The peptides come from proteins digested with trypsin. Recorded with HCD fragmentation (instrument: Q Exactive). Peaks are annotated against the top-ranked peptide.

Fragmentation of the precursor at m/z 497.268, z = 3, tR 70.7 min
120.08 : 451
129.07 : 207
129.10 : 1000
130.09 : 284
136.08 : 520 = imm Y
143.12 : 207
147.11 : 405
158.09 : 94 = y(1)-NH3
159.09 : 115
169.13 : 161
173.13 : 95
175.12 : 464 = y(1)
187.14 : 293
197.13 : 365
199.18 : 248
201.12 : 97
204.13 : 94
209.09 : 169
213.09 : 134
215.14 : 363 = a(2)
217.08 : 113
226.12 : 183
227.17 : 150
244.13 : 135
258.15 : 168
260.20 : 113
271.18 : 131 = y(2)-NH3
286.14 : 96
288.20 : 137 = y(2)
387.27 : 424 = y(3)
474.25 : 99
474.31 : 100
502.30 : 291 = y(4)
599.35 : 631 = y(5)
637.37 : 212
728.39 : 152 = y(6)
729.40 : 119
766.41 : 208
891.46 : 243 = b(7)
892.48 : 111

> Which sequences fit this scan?
EILDKYEPDVIR, almost certain, 99%